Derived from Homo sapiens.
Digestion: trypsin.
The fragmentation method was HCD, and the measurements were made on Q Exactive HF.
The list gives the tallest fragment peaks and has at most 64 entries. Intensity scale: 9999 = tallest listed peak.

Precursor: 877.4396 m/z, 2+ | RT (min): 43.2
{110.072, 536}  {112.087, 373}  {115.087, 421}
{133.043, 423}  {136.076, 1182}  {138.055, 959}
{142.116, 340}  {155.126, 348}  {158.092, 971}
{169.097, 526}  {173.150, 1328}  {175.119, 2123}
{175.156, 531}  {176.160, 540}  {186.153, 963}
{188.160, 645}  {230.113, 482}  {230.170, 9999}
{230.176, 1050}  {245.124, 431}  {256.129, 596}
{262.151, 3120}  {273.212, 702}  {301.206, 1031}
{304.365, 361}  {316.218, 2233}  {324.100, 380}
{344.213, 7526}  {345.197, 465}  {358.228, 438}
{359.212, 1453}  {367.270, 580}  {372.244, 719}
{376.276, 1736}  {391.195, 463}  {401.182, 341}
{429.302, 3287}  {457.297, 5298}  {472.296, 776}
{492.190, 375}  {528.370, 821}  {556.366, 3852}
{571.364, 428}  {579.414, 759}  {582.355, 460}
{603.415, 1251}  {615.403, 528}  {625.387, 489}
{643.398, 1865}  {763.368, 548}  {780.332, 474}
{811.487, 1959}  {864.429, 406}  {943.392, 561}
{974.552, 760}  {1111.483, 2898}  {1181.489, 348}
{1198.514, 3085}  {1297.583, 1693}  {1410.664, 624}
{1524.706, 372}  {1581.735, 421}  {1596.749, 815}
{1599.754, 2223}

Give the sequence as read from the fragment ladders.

Given a precursor m/z of 877.4396 and a charge of 2+, the neutral mass equals 1752.865 Da.

y ions in order from the C-terminus, measured from water plus a proton (19.018):
y1 175.119: +156.101 = R
y2 262.151: +87.032 = S
y3 391.195: +129.044 = E
y ion 780.332: +389.137 = a gap that this step does not resolve
y ion 943.392: +163.060 = Y
y ion 1111.483: +168.091 = perhaps A + P (order unknown)
y ion 1198.514: +87.031 = S
y ion 1297.583: +99.069 = V
y ion 1410.664: +113.081 = L/I
Intact peptide (MH+) less the final y ion: 343.21 = N with the terminal +229.16

b ladder, starting at 1.007 for a proton, read from the N-terminus:
b1 344.213: +343.206 = N with the terminal +229.16
b2 457.297: +113.084 = L/I
b3 556.366: +99.069 = V
b4 643.398: +87.032 = S
b6 811.487: +168.089 = perhaps A + P (order unknown)
b7 974.552: +163.065 = Y

Partial sequence: [TMT6plex]-NLVS[168.089 Da]Y[389.137 Da]ESR. L stands for leucine or isoleucine, which have the same mass.

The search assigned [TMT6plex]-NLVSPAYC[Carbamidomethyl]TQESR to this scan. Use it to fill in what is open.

PA accounts for the 168.089 gap (calc. 168.090).
C[Carbamidomethyl]TQ accounts for the 389.137 gap (calc. 389.137).
Its calculated mass is 1752.867 Da, and the precursor gives 1752.865.

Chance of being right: 0.99
Identified fragments:
R-NH3 immonium 112.087
C(cam) immonium 133.043
Y immonium 136.076
y1-NH3+ 158.092
int PA 169.097
y1+ 175.119
int TQ 230.113
tag ion 230.170
y2-NH3+ 245.124
int SPA 256.129
y2+ 262.151
a1+ 316.218
int YC[Carbamidomethyl] 324.100
b1+ 344.213
y3+ 391.195
a2+ 429.302
b2+ 457.297
int PAYC[Carbamidomethyl] 492.190
a3+ 528.370
b3+ 556.366
a4+ 615.403
b4-H2O+ 625.387
b4+ 643.398
y6+ 780.332
b6+ 811.487
y7+ 943.392
b7+ 974.552
y9+ 1111.483
y10-NH3+ 1181.489
y10+ 1198.514
y11+ 1297.583
y12+ 1410.664